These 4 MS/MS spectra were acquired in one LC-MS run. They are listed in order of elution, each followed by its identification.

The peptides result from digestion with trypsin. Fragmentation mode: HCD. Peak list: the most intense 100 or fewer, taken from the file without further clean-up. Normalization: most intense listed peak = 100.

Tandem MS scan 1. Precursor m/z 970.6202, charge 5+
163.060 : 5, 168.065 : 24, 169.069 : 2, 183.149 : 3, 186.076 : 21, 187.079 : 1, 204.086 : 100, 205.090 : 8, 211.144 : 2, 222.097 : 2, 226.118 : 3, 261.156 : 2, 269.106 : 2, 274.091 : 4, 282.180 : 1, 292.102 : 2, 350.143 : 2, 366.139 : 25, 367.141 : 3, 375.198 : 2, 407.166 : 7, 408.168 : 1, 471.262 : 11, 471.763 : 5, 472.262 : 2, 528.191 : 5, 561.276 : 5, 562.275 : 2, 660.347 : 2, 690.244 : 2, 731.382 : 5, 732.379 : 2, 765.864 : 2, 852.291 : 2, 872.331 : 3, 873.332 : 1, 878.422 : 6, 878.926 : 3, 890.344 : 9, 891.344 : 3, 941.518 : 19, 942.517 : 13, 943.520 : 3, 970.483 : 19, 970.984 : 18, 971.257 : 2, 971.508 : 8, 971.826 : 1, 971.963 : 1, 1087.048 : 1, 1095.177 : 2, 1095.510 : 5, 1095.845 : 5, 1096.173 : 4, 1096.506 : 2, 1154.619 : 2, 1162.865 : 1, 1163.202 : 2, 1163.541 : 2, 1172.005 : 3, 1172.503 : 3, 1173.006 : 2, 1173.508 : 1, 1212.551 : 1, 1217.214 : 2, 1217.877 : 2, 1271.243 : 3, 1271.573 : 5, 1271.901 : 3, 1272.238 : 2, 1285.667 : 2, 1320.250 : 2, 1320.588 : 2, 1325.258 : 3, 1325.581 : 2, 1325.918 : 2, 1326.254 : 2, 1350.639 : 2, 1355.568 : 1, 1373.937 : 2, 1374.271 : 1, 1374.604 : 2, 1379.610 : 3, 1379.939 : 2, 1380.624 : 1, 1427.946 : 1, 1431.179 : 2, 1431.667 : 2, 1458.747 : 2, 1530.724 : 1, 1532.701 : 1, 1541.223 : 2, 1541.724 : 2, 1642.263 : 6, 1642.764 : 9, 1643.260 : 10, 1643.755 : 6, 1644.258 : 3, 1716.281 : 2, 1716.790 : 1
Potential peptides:
- MHYDQSQPPYYNVTAMNVPIAVWNGGK, glycosylated (about 1769 Da of glycan, composition uncertain), probability 90%
Peak identities: 168.065 [HexNAc-2H2O]; 169.069 [HexNAc-2H2O iso1]; 183.149 [int. PI-CO]; 186.076 [HexNAc-H2O]; 187.079 [HexNAc-H2O iso1]; 204.086 [HexNAc]; 205.090 [HexNAc iso1]; 211.144 [int. PI]; 226.118 [int. QP]; 261.156 [y3]; 269.106 [b2]; 282.180 [int. PIA]; 366.139 [HexHexNAc]; 367.141 [HexHexNAc iso1]; 375.198 [y4]; 471.262 [y9^2]; 471.763 [y9^2 iso1]; 472.262 [y9^2 iso2]; 528.191 [Hex2HexNAc]; 561.276 [y5]; 562.275 [y5 iso1]; 660.347 [y6]; 731.382 [y7]; 732.379 [y7 iso1]; 872.331 [b7-H2O]; 873.332 [b7-H2O iso1]; 890.344 [b7]; 891.344 [b7 iso1]; 941.518 [y9]; 942.517 [y9 iso1]; 943.520 [y9 iso2]; 1095.177 [Y1^3]; 1095.510 [Y1^3 iso1]; 1095.845 [Y1^3 iso2]; 1096.173 [Y1^3 iso3]; 1154.619 [y11]; 1162.865 [Y2^3]; 1163.202 [Y2^3 iso1]; 1163.541 [Y2^3 iso2]; 1285.667 [y12]; 1642.263 [Y1^2]; 1642.764 [Y1^2 iso1]; 1643.260 [Y1^2 iso2]; 1643.755 [Y1^2 iso3]

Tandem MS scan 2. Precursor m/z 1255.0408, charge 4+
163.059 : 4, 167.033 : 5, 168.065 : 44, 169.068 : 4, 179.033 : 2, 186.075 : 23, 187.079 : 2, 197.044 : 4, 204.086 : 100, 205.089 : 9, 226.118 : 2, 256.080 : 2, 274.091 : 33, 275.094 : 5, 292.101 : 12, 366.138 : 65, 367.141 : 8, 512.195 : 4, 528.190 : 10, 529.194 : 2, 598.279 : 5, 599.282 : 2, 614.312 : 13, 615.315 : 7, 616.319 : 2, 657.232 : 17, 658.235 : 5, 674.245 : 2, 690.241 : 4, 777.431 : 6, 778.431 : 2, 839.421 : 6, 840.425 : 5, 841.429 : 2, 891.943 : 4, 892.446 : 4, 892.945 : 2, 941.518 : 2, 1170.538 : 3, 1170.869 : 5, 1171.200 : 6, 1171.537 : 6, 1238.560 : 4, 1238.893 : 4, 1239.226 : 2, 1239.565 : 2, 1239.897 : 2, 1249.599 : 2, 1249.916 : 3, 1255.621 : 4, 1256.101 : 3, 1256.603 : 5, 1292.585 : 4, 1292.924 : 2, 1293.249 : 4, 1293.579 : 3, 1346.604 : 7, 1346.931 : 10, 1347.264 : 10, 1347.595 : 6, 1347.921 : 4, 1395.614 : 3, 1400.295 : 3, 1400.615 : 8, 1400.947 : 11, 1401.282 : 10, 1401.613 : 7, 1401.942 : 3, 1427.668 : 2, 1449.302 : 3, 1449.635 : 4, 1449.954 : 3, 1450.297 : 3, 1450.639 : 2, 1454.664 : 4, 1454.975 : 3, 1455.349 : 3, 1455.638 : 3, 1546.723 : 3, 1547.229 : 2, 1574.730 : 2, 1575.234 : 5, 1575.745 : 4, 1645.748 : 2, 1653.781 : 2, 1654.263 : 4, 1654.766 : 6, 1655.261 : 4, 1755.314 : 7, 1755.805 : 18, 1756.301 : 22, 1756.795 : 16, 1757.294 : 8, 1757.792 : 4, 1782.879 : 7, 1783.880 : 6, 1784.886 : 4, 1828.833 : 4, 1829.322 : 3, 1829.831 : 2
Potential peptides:
- FTADMLQNC[+57.0215]SGLADPNFGFEEGKPC[+57.0215]FIIK, glycosylated (about 1711 Da of glycan, composition uncertain), probability 90%
Peak identities: 168.065 [HexNAc-2H2O]; 169.068 [HexNAc-2H2O iso1]; 186.075 [HexNAc-H2O]; 187.079 [HexNAc-H2O iso1]; 204.086 [HexNAc]; 205.089 [HexNAc iso1]; 274.091 [NeuAc-H2O]; 275.094 [NeuAc-H2O iso1]; 292.101 [NeuAc]; 366.138 [HexHexNAc]; 367.141 [HexHexNAc iso1]; 528.190 [Hex2HexNAc]; 529.194 [Hex2HexNAc iso1]; 657.232 [HexHexNAcNeuAc]; 658.235 [HexHexNAcNeuAc iso1]; 777.431 [y6]; 778.431 [y6 iso1]; 891.943 [y15^2]; 892.446 [y15^2 iso1]; 892.945 [y15^2 iso2]; 1170.538 [Y1^3]; 1170.869 [Y1^3 iso1]; 1171.200 [Y1^3 iso2]; 1171.537 [Y1^3 iso3]; 1400.295 [Y5^3]; 1653.781 [Y0^2]; 1755.314 [Y1^2]; 1755.805 [Y1^2 iso1]; 1756.301 [Y1^2 iso2]; 1756.795 [Y1^2 iso3]; 1782.879 [y15]; 1783.880 [y15 iso1]; 1784.886 [y15 iso2]

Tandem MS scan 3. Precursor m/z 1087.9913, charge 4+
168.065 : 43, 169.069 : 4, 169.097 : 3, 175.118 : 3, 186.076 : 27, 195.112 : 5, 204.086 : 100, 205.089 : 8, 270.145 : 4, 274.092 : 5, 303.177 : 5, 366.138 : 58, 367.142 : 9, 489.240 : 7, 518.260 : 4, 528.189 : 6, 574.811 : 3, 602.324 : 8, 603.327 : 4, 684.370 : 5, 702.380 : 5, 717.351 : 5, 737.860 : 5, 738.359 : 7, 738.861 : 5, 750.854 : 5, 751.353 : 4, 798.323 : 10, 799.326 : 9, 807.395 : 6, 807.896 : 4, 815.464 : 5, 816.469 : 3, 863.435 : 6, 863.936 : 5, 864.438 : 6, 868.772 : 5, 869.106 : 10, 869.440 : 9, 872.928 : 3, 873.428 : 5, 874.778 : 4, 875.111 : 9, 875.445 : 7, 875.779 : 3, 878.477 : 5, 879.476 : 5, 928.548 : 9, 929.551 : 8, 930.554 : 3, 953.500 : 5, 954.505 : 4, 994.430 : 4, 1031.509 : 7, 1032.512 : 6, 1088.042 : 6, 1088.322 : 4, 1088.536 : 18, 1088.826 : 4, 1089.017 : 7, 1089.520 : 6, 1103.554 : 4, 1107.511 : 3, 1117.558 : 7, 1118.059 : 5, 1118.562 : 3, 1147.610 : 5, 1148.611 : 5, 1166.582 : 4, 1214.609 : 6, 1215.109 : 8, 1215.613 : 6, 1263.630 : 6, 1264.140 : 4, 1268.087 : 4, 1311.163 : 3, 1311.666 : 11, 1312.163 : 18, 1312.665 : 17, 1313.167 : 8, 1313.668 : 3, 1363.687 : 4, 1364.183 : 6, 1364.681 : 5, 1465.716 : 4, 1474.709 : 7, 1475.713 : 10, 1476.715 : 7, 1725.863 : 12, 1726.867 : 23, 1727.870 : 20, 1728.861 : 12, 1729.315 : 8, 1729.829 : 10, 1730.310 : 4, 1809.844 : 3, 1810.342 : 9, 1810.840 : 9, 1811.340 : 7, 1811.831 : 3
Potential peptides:
- ADDKFVN[+1825.6610]VTIVTILAETTSDNEK, probability 90%
Mods: an N-glycan of composition HexNAc5Hex5 on N7 | Theoretical neutral mass: 4347.9362 Da | Residues whose order the peaks leave open: A1-I13, A15-K23
Peak identities: 168.065 [HexNAc-2H2O]; 169.069 [HexNAc-2H2O iso1]; 186.076 [HexNAc-H2O]; 204.086 [HexNAc]; 205.089 [HexNAc iso1]; 366.138 [HexHexNAc]; 367.142 [HexHexNAc iso1]; 528.189 [Hex2HexNAc]; 994.430 [y9]; 1107.511 [y10]; 1363.687 [Y1^2]; 1364.183 [Y1^2 iso1]; 1364.681 [Y1^2 iso2]

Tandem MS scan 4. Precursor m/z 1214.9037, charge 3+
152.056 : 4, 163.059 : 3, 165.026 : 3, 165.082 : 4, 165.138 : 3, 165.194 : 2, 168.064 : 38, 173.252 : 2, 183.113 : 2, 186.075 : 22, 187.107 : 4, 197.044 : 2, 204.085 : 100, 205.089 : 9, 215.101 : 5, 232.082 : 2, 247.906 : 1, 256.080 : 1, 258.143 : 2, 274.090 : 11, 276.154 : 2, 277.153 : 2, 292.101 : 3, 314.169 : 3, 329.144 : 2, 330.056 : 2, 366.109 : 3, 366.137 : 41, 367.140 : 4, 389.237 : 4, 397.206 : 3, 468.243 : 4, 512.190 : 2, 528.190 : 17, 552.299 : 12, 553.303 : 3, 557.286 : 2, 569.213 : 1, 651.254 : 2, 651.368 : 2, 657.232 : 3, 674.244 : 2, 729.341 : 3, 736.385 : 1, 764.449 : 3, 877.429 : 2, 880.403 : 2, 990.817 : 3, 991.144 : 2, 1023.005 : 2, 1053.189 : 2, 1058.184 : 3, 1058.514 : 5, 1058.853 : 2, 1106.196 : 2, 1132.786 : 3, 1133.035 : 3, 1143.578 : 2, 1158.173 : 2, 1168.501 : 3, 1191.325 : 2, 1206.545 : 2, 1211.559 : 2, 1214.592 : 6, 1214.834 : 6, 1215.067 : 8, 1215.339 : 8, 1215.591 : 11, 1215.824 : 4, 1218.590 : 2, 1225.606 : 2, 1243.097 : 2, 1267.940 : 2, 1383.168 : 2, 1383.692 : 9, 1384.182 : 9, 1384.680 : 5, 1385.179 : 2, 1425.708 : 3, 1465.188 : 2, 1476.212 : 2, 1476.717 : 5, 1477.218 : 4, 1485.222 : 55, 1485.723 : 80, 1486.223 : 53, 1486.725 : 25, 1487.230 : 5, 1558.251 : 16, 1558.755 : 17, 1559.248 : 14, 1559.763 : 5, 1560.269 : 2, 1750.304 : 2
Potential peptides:
- DVVTAAGDMLKDNATEEEILVYLEK, glycosylated (about 876 Da of glycan, composition uncertain), probability 90%
Peak identities: 168.064 [HexNAc-2H2O]; 186.075 [HexNAc-H2O]; 187.107 [a2]; 204.085 [HexNAc]; 205.089 [HexNAc iso1]; 215.101 [b2]; 258.143 [y2-H2O]; 276.154 [y2]; 277.153 [int. YL]; 314.169 [b3]; 366.137 [HexHexNAc]; 367.140 [HexHexNAc iso1]; 389.237 [y3]; 397.206 [b4-H2O]; 468.243 [b5-H2O]; 512.190 [HexHexNAcFuc]; 528.190 [Hex2HexNAc]; 552.299 [y4]; 553.303 [y4 iso1]; 557.286 [b6]; 651.368 [y5]; 729.341 [b8]; 764.449 [y6]; 1058.184 [Y2^3]; 1058.514 [Y2^3 iso1]; 1058.853 [Y2^3 iso2]; 1218.590 [y22-NH3^2]; 1383.692 [Y0^2]; 1384.182 [Y0^2 iso1]; 1384.680 [Y0^2 iso2]; 1385.179 [Y0^2 iso3]; 1485.222 [Y1^2]; 1485.723 [Y1^2 iso1]; 1486.223 [Y1^2 iso2]; 1486.725 [Y1^2 iso3]; 1558.251 [Y1+Fuc^2]; 1558.755 [Y1+Fuc^2 iso1]; 1559.248 [Y1+Fuc^2 iso2]